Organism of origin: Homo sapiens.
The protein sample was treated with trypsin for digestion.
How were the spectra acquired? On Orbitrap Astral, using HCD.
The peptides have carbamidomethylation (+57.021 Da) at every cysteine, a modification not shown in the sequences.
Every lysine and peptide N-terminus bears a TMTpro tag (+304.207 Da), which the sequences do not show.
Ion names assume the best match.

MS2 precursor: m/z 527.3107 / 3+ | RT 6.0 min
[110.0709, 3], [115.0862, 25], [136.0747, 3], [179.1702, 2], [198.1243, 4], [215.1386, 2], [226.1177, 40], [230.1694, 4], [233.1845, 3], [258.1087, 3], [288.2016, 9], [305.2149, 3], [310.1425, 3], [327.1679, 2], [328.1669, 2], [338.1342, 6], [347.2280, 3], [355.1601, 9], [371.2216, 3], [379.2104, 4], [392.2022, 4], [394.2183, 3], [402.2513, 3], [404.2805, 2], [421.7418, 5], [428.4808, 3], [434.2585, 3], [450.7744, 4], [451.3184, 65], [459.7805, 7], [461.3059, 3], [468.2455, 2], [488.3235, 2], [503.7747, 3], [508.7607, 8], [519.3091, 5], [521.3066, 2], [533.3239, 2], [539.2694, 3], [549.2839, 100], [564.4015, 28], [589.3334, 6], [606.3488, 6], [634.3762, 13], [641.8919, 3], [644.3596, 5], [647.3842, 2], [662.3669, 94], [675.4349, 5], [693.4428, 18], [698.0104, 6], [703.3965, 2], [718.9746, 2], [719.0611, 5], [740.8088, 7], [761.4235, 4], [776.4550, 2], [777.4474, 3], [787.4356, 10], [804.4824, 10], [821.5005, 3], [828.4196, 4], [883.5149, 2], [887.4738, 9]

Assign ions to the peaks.
198.1243: internal PQ-CO; 226.1177: internal PQ; 258.1087: internal QE; 305.2149: cleaved tag; 347.2280: y_3^2+; 355.1601: internal PQE; 402.2513: y_4-H2O^2+; 434.2585: b_1; 450.7744: y_5-H2O^2+; 451.3184: y_1; 459.7805: y_5^2+; 468.2455: internal LPQE; 521.3066: precursor-H2O^3+; 549.2839: b_2; 564.4015: y_2; 634.3762: a_3; 644.3596: b_3-H2O; 662.3669: b_3; 675.4349: y_3-H2O; 693.4428: y_3; 804.4824: y_4-NH3; 821.5005: y_4; 887.4738: b_5

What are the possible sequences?
#1 EDLPQELK | 99%

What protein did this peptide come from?
Tyrosine-protein kinase Fer (FER, P16591), residues 595 to 602.

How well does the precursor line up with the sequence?
Against the calculated m/z of 527.3111, the error is -0.7 ppm.